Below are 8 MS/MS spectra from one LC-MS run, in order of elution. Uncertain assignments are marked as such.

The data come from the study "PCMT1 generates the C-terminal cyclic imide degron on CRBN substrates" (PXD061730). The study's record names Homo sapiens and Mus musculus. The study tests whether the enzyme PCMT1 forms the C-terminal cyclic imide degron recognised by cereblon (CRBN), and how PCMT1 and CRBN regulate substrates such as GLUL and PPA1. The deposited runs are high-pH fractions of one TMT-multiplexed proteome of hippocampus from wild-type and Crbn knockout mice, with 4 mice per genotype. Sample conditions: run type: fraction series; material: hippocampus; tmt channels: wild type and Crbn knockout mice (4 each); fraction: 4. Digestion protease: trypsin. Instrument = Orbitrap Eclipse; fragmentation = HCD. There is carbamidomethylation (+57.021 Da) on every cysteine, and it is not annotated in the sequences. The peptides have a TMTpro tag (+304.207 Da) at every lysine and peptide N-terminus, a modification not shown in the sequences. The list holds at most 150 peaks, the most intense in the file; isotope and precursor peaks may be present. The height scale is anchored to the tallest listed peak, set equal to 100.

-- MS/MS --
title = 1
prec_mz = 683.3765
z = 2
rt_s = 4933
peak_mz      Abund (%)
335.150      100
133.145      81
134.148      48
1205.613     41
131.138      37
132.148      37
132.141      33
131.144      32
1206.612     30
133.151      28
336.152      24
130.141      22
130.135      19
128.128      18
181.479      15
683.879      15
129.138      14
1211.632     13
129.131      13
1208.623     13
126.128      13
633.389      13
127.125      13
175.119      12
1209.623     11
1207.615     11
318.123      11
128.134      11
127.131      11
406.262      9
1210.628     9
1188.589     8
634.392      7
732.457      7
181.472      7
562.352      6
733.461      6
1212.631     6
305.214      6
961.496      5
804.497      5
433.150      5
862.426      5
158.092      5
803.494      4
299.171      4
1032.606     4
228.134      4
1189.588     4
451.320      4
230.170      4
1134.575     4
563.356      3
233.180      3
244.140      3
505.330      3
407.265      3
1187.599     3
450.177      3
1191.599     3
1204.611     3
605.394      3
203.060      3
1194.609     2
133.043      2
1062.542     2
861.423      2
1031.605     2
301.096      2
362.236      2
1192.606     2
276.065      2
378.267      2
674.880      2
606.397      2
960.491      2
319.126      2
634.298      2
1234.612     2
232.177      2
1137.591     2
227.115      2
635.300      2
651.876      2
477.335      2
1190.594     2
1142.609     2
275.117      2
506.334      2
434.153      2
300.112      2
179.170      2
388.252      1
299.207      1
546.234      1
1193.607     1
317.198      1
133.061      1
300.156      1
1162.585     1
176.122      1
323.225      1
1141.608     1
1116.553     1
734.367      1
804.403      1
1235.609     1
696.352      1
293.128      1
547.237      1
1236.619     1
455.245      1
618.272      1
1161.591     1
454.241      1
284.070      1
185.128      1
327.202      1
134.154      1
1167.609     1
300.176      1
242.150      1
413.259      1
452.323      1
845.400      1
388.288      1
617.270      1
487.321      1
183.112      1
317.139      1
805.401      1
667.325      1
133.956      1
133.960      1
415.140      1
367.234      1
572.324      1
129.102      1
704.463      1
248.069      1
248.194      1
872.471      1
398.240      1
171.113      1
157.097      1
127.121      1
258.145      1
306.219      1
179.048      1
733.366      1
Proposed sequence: TVGAVALDCR
Match confidence: firm, 99%
Modified residues: only the fixed ones
Monoisotopic mass: 1364.7407 Da
Precursor mass error: -1.6 ppm
Protein: Isoaspartyl peptidase/L-asparaginase (Asrgl1, Q8C0M9)
Precursor neutral mass: 1364.738 Da
Annotated peaks: 126.128 reporter ion, 127.121 reporter ion, 127.125 reporter ion, 127.131 reporter ion, 128.128 reporter ion, 128.134 reporter ion, 129.102 internal VG-CO, 129.131 reporter ion, 129.138 reporter ion, 130.135 reporter ion, 130.141 reporter ion, 131.138 reporter ion, 131.144 reporter ion, 132.141 reporter ion, 132.148 reporter ion, 133.043 C(cam) immonium, 133.145 reporter ion, 133.151 reporter ion, 134.148 reporter ion, 134.154 reporter ion, 157.097 internal VG, 158.092 y1-NH3, 171.113 internal AV, 175.119 y1, 176.122 y1 M+1, 185.128 internal AL, 228.134 internal VGA, 242.150 internal AVA, 248.069 internal DC-CO, 276.065 internal DC, 299.171 internal GAVA, 300.156 internal ALD, 305.214 cleaved tag, 306.219 cleaved tag M+1, 317.139 y2-H2O, 318.123 y2-NH3, 319.126 y2-NH3 M+1, 327.202 internal VGAV, 335.150 y2, 336.152 y2 M+1, 378.267 a1, 406.262 b1, 407.265 b1 M+1, 433.150 y3-NH3, 434.153 y3-NH3 M+1, 450.177 y3, 477.335 a2, 487.321 b2-H2O, 505.330 b2, 506.334 b2 M+1, 546.234 y4-NH3, 562.352 b3, 563.356 b3 M+1, 605.394 a4, 606.397 a4 M+1, 617.270 y5-NH3, 633.389 b4, 634.298 y5, 634.392 b4 M+1, 704.463 a5, 732.457 b5, 733.366 y6, 733.461 b5 M+1, 803.494 b6, 804.403 y7, 805.401 y7 M+1, 861.423 y8, 960.491 y9, 1031.605 b8

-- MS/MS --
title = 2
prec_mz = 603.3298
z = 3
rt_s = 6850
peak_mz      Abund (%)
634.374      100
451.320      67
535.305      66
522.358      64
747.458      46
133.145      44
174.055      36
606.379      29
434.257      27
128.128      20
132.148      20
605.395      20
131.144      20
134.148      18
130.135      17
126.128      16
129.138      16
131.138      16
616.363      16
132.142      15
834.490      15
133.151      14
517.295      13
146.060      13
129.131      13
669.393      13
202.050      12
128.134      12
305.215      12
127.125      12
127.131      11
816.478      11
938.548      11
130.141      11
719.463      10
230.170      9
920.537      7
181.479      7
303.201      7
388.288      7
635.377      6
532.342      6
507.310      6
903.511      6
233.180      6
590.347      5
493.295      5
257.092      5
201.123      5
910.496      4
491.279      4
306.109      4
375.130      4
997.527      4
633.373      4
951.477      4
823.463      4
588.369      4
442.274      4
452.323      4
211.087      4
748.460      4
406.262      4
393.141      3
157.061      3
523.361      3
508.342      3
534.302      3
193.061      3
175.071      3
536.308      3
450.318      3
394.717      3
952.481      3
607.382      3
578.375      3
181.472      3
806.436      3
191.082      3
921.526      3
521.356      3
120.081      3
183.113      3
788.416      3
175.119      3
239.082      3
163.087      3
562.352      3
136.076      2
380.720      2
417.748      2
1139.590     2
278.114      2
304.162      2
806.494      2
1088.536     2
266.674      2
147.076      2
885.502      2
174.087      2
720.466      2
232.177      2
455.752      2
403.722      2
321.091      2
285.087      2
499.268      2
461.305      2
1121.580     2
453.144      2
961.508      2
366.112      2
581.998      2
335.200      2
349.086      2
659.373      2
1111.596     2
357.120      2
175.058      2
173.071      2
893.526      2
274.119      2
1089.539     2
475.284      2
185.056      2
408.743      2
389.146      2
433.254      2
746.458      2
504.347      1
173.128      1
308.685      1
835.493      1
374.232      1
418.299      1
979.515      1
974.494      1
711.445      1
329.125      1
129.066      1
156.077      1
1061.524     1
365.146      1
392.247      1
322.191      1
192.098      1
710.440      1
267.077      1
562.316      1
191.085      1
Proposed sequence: ETVLSSW[Dioxidation]M[Oxidation]AK
Match confidence: good, 90%
Modified residues: dioxidation on W7 and oxidation on M8
Monoisotopic mass: 1806.9683 Da
Precursor mass error: -0.4 ppm
Precursor neutral mass: 1806.968 Da
Annotated peaks: 126.128 reporter ion, 127.125 reporter ion, 127.131 reporter ion, 128.128 reporter ion, 128.134 reporter ion, 129.131 reporter ion, 129.138 reporter ion, 130.135 reporter ion, 130.141 reporter ion, 131.138 reporter ion, 131.144 reporter ion, 132.142 reporter ion, 132.148 reporter ion, 133.145 reporter ion, 133.151 reporter ion, 134.148 reporter ion, 147.076 internal SS-CO, 157.061 internal SS-H2O, 173.128 internal TV-CO, 175.071 internal SS, 183.113 internal TV-H2O, 201.123 internal TV, 278.114 internal SW[Dioxidation]-CO, 303.201 y3-CH4SO 2+, 305.215 cleaved tag, 306.109 internal SW[Dioxidation], 335.200 y3 2+, 366.112 internal W[Dioxidation]M[Oxidation], 375.130 internal SSW[Dioxidation]-H2O, 393.141 internal SSW[Dioxidation], 406.262 a1, 434.257 b1, 451.320 y1, 452.323 y1 M+1, 453.144 internal SW[Dioxidation]M[Oxidation], 504.347 y2-H2O, 507.310 a2, 517.295 b2-H2O, 522.358 y2, 523.361 y2 M+1, 535.305 b2, 536.308 b2 M+1, 581.998 prec-CH4SO 3+, 605.395 y3-CH4SO, 606.379 a3, 607.382 a3 M+1, 616.363 b3-H2O, 634.374 b3, 635.377 b3 M+1, 669.393 y3, 719.463 a4, 720.466 a4 M+1, 747.458 b4, 748.460 b4 M+1, 806.494 a5, 816.478 b5-H2O, 823.463 y4-CH4SO, 834.490 b5, 835.493 b5 M+1, 893.526 a6, 903.511 b6-H2O, 910.496 y5-CH4SO, 921.526 b6, 974.494 y5, 997.527 y6-CH4SO, 1061.524 y6, 1111.596 a7, 1121.580 b7-H2O, 1139.590 b7

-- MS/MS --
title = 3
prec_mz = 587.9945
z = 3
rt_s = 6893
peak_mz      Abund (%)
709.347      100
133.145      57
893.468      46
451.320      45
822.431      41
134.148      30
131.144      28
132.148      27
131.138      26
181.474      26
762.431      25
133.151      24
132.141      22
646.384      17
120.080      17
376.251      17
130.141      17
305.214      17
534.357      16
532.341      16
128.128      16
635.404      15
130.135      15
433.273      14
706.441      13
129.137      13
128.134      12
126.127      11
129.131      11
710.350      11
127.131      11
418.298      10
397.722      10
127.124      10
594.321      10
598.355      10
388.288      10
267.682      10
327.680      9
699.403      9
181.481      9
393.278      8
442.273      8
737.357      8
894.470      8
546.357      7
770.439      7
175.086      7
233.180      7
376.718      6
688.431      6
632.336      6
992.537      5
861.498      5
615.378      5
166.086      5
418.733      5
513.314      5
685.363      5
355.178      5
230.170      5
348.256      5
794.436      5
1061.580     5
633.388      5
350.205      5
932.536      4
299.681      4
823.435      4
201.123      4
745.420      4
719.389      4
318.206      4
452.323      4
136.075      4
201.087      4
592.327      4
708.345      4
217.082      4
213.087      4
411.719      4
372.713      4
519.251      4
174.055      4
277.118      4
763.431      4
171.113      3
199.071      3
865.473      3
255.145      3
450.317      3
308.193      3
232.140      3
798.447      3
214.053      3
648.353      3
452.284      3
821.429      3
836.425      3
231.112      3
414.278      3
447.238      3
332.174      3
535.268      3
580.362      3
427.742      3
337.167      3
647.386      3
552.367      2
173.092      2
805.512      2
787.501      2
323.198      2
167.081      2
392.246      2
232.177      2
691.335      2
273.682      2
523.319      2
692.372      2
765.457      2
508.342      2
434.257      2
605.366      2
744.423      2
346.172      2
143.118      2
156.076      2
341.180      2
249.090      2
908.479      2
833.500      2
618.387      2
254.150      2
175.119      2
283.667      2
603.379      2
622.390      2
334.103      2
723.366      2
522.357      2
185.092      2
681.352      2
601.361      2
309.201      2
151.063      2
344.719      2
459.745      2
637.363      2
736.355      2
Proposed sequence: AW[Dioxidation]DIAVATM[Oxidation]K
Match confidence: good, 90%
Modified residues: dioxidation on W2 and oxidation on M9
Monoisotopic mass: 1760.9628 Da
Precursor mass error: -0.6 ppm
Protein: Peptidyl-prolyl cis-trans isomerase FKBP4 (Fkbp4, P30416)
Precursor neutral mass: 1760.962 Da
Annotated peaks: 126.127 reporter ion, 127.124 reporter ion, 127.131 reporter ion, 128.128 reporter ion, 128.134 reporter ion, 129.131 reporter ion, 129.137 reporter ion, 130.135 reporter ion, 130.141 reporter ion, 131.138 reporter ion, 131.144 reporter ion, 132.141 reporter ion, 132.148 reporter ion, 133.145 reporter ion, 133.151 reporter ion, 134.148 reporter ion, 267.682 y2-CH4SO 2+, 299.681 y2 2+, 305.214 cleaved tag, 318.206 y3-CH4SO 2+, 348.256 a1, 350.205 y3 2+, 376.251 b1, 376.718 y4-H2O 2+, 451.320 y1, 452.323 y1 M+1, 534.357 y2-CH4SO, 594.321 b2, 598.355 y2, 635.404 y3-CH4SO, 681.352 a3, 691.335 b3-H2O, 699.403 y3, 706.441 y4-CH4SO, 709.347 b3, 710.350 b3 M+1, 770.439 y4, 794.436 a4, 805.512 y5-CH4SO, 822.431 b4, 823.435 b4 M+1, 865.473 a5, 893.468 b5, 894.470 b5 M+1, 992.537 b6

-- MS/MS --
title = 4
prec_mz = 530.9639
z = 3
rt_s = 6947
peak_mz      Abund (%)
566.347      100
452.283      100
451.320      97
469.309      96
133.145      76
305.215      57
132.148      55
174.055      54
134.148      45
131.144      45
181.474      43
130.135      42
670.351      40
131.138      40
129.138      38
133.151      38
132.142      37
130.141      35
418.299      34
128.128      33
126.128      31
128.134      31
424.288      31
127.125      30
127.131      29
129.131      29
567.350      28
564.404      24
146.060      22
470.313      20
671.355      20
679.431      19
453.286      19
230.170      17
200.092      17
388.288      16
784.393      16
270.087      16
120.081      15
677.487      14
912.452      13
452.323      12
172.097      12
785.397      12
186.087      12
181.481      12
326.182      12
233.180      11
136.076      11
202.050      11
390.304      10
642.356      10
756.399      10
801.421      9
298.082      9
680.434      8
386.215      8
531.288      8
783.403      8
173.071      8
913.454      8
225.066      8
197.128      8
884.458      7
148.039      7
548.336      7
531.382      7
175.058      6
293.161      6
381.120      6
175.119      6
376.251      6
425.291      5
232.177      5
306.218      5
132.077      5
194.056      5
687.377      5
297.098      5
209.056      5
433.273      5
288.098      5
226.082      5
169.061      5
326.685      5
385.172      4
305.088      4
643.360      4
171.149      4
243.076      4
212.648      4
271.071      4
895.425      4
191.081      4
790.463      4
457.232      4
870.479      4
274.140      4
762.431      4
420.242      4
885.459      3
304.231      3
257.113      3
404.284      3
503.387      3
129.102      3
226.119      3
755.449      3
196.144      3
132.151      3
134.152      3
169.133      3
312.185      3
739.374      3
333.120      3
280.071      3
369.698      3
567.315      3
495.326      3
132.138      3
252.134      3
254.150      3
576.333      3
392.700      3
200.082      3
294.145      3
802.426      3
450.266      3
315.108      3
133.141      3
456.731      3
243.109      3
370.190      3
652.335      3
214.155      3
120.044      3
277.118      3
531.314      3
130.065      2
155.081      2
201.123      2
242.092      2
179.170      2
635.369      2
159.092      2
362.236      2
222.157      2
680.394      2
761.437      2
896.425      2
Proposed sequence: FW[Dioxidation]NQLDK
Match confidence: good, 90%
Modified residues: dioxidation on W2
Monoisotopic mass: 1589.8699 Da
Precursor mass error: -0.0 ppm
Precursor neutral mass: 1589.870 Da
Annotated peaks: 120.081 F immonium, 126.128 reporter ion, 127.125 reporter ion, 127.131 reporter ion, 128.128 reporter ion, 128.134 reporter ion, 129.131 reporter ion, 129.138 reporter ion, 130.135 reporter ion, 130.141 reporter ion, 131.138 reporter ion, 131.144 reporter ion, 132.138 reporter ion, 132.142 reporter ion, 132.148 reporter ion, 132.151 reporter ion, 133.141 reporter ion, 133.145 reporter ion, 133.151 reporter ion, 134.148 reporter ion, 134.152 reporter ion, 159.092 W immonium, 305.215 cleaved tag, 306.218 cleaved tag M+1, 424.288 a1, 425.291 a1 M+1, 451.320 y1, 452.283 b1, 452.323 y1 M+1, 453.286 b1 M+1, 548.336 y2-H2O, 566.347 y2, 567.350 y2 M+1, 642.356 a2, 643.360 a2 M+1, 652.335 b2-H2O, 670.351 b2, 671.355 b2 M+1, 679.431 y3, 680.434 y3 M+1, 756.399 a3, 784.393 b3, 785.397 b3 M+1, 790.463 y4-NH3, 884.458 a4, 885.459 a4 M+1, 895.425 b4-NH3, 896.425 b4-NH3 M+1, 912.452 b4, 913.454 b4 M+1

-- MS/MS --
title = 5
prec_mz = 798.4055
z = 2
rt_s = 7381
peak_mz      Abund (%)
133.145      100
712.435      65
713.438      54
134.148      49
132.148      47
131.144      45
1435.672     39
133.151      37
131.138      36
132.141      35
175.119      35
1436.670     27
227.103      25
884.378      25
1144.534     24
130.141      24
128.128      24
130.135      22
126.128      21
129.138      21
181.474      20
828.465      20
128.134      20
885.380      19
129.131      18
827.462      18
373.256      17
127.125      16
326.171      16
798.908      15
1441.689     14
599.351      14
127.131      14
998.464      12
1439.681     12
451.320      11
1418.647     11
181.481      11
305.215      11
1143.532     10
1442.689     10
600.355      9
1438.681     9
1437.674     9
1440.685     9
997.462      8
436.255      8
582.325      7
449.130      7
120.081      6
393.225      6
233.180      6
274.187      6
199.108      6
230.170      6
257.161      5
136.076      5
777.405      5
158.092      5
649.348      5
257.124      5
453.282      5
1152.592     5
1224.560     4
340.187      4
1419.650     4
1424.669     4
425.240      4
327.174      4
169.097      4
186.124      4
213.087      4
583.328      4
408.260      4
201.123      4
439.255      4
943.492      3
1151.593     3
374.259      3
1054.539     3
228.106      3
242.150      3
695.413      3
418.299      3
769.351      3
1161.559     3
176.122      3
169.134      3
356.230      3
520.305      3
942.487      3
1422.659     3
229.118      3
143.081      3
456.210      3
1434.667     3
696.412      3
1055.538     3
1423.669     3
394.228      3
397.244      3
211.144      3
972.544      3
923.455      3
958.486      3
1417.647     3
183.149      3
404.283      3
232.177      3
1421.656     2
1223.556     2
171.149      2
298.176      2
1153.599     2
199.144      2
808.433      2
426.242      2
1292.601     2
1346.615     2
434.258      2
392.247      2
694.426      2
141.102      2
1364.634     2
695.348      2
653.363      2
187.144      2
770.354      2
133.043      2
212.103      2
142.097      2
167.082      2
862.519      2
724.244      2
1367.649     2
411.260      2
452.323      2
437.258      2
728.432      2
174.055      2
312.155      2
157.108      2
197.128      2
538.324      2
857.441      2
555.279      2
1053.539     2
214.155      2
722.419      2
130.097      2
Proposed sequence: MW[Dioxidation]DDLPEVVR
Match confidence: good, 90%
Modified residues: dioxidation on W2
Monoisotopic mass: 1594.7986 Da
Precursor mass error: -1.3 ppm
Protein: D-beta-hydroxybutyrate dehydrogenase, mitochondrial (Bdh1, Q80XN0)
Precursor neutral mass: 1594.796 Da
Annotated peaks: 126.128 reporter ion, 127.125 reporter ion, 127.131 reporter ion, 128.128 reporter ion, 128.134 reporter ion, 129.131 reporter ion, 129.138 reporter ion, 130.135 reporter ion, 130.141 reporter ion, 131.138 reporter ion, 131.144 reporter ion, 132.141 reporter ion, 132.148 reporter ion, 133.145 reporter ion, 133.151 reporter ion, 134.148 reporter ion, 157.108 y1-H2O, 158.092 y1-NH3, 175.119 y1, 176.122 y1 M+1, 257.161 y2-NH3, 274.187 y2, 305.215 cleaved tag, 326.171 internal DLP, 327.174 internal DLP M+1, 340.187 internal LPE, 356.230 y3-NH3, 373.256 y3, 374.259 y3 M+1, 408.260 a1, 425.240 internal PEVV, 426.242 internal PEVV M+1, 436.255 b1, 437.258 b1 M+1, 439.255 internal LPEV, 449.130 internal W[Dioxidation]DD, 582.325 y5-NH3, 583.328 y5-NH3 M+1, 599.351 y5, 600.355 y5 M+1, 694.426 y6-H2O, 695.413 y6-NH3, 696.412 y6-NH3 M+1, 712.435 y6, 713.438 y6 M+1, 769.351 b3, 770.354 b3 M+1, 827.462 y7, 884.378 b4, 885.380 b4 M+1, 942.487 y8, 997.462 b5, 1143.532 y9-NH3, 1223.556 b7

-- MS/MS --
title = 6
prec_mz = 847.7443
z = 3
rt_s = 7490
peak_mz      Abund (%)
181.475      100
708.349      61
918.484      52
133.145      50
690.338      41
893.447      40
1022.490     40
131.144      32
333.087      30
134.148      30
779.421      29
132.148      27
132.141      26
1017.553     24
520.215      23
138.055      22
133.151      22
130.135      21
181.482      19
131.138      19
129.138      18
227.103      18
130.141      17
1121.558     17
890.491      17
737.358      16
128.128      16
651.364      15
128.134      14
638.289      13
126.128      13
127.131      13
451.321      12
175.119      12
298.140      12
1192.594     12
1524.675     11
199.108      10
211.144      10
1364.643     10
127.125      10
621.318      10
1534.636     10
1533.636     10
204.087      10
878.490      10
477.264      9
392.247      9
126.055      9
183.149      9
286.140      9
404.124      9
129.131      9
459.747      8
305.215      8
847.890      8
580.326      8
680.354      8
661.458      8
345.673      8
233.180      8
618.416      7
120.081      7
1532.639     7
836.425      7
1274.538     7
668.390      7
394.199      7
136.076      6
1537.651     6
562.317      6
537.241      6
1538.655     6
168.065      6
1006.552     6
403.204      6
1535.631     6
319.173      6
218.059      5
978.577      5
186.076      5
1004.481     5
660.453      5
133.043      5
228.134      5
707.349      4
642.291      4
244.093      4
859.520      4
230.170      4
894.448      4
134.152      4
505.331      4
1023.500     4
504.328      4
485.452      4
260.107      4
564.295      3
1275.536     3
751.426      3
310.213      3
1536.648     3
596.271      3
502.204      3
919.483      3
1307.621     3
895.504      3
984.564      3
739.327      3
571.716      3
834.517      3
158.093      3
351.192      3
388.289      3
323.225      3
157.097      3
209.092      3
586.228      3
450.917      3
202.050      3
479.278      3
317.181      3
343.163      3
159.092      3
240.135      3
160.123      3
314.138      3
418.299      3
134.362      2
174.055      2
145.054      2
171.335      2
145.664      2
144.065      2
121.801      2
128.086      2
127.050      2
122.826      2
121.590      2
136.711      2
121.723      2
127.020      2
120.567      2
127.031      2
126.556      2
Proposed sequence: GDSGSPLVCGDAVEGVVTW[Dioxidation]GSR
Match confidence: good, 90%
Modified residues: dioxidation on W19
Monoisotopic mass: 2540.2138 Da
Precursor mass error: -1.1 ppm
Protein: Complement factor D (Cfd, P03953)
Precursor neutral mass: 2540.211 Da
Annotated peaks: 126.128 reporter ion, 127.125 reporter ion, 127.131 reporter ion, 128.128 reporter ion, 128.134 reporter ion, 129.131 reporter ion, 129.138 reporter ion, 130.135 reporter ion, 130.141 reporter ion, 131.138 reporter ion, 131.144 reporter ion, 132.141 reporter ion, 132.148 reporter ion, 133.043 C(cam) immonium, 133.145 reporter ion, 133.151 reporter ion, 134.148 reporter ion, 134.152 reporter ion, 157.097 internal GV, 158.093 y1-NH3, 159.092 W immonium, 175.119 y1, 183.149 internal PL-CO, 211.144 internal PL, 218.059 internal CG, 244.093 internal GDA, 260.107 internal VC, 286.140 internal DAV, 305.215 cleaved tag, 310.213 internal PLV, 319.173 y3, 333.087 internal CGD, 343.163 internal GDAV, 404.124 internal CGDA, 477.264 b2, 520.215 y4-NH3, 537.241 y4, 564.295 b3, 621.318 b4, 638.289 y5, 642.291 internal PLVCGD, 680.354 a5, 690.338 b5-H2O, 708.349 b5, 737.358 y6, 836.425 y7, 890.491 a7, 893.447 y8, 894.448 y8 M+1, 918.484 b7, 919.483 b7 M+1, 1004.481 y9-H2O, 1017.553 b8, 1022.490 y9, 1023.500 y9 M+1, 1121.558 y10, 1192.594 y11, 1307.621 y12, 1364.643 y13, 1524.675 y14

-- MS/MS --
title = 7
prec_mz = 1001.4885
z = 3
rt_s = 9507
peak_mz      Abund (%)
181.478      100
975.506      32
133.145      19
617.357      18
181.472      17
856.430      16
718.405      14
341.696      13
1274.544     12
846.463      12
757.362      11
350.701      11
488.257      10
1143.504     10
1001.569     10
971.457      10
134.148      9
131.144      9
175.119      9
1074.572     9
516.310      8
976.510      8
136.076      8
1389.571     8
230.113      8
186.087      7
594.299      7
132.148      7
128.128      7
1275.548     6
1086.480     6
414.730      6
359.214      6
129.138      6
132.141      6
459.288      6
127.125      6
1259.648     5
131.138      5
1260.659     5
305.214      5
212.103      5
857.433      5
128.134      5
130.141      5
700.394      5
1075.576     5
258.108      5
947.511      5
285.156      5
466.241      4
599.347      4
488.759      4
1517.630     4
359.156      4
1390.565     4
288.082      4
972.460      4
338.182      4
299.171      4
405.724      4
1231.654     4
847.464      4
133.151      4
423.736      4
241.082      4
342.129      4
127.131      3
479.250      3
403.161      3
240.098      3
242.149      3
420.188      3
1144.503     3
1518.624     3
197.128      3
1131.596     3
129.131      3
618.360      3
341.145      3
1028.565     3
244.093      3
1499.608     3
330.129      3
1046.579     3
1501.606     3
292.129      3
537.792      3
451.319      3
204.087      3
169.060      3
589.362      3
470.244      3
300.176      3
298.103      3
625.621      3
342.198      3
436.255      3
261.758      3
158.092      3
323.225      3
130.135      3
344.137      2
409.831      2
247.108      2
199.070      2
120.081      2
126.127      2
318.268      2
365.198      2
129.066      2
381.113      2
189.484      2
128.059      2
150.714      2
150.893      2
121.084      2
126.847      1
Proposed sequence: PGGTTQEVGQLLQDMGDDVYQQYR
Match confidence: firm, 99%
Modified residues: only the fixed ones
Monoisotopic mass: 3001.4412 Da
Precursor mass error: +0.8 ppm
Protein: E3 ubiquitin-protein ligase HUWE1 (Huwe1, Q7TMY8)
Precursor neutral mass: 3001.444 Da
Annotated peaks: 126.127 reporter ion, 127.125 reporter ion, 127.131 reporter ion, 128.128 reporter ion, 128.134 reporter ion, 129.131 reporter ion, 129.138 reporter ion, 130.135 reporter ion, 130.141 reporter ion, 131.138 reporter ion, 131.144 reporter ion, 132.141 reporter ion, 132.148 reporter ion, 133.145 reporter ion, 133.151 reporter ion, 134.148 reporter ion, 136.076 Y immonium, 158.092 y1-NH3, 175.119 y1, 186.087 internal GQ, 212.103 internal TQ-H2O, 230.113 internal TQ, 240.098 internal QE-H2O, 242.149 internal QL, 244.093 internal QD, 258.108 internal QE, 285.156 internal VGQ, 288.082 internal GDD, 292.129 internal YQ, 299.171 internal GQL, 305.214 cleaved tag, 330.129 internal DDV, 338.182 y2, 341.145 internal TQE-H2O, 359.156 internal TQE, 420.188 internal YQQ, 459.288 b2, 466.241 y3, 516.310 b3, 589.362 a4, 594.299 y4, 599.347 b4-H2O, 617.357 b4, 618.360 b4 M+1, 700.394 b5-H2O, 718.405 b5, 757.362 y5, 846.463 b6, 847.464 b6 M+1, 856.430 y6, 857.433 y6 M+1, 947.511 a7, 971.457 y7, 972.460 y7 M+1, 975.506 b7, 976.510 b7 M+1, 1046.579 a8, 1074.572 b8, 1075.576 b8 M+1, 1086.480 y8, 1131.596 b9, 1143.504 y9, 1144.503 y9 M+1, 1231.654 a10, 1259.648 b10, 1260.659 b10 M+1, 1274.544 y10, 1275.548 y10 M+1, 1389.571 y11, 1390.565 y11 M+1, 1499.608 y12-H2O, 1517.630 y12, 1518.624 y12 M+1

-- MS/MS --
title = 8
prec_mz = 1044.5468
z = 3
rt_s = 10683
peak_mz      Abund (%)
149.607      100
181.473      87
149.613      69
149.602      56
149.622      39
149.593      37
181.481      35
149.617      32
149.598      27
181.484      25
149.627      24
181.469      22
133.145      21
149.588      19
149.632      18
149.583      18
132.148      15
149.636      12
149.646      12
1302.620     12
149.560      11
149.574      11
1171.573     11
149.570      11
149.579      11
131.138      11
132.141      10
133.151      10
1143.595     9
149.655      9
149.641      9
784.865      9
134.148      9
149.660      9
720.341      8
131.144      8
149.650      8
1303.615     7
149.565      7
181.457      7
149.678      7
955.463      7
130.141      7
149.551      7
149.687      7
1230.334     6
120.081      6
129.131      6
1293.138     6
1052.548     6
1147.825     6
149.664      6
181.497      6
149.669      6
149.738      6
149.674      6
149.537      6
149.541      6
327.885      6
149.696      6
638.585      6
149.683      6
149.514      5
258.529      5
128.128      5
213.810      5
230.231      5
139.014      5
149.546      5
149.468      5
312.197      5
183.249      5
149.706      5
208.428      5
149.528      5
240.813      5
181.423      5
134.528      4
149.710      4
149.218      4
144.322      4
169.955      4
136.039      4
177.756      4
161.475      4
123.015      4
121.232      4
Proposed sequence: LSDSSTEFMHEIIDQVLQGSTGK with an M+1 precursor
Match confidence: speculative, 35%
Precursor neutral mass: 3130.619 Da (M+1 peak)
Annotated peaks: 120.081 F immonium, 128.128 reporter ion, 129.131 reporter ion, 130.141 reporter ion, 131.138 reporter ion, 131.144 reporter ion, 132.141 reporter ion, 132.148 reporter ion, 133.145 reporter ion, 133.151 reporter ion, 134.148 reporter ion, 720.341 b10 2+, 784.865 b11 2+, 955.463 b14 2+, 1171.573 b8, 1302.620 b9, 1303.615 b9 M+1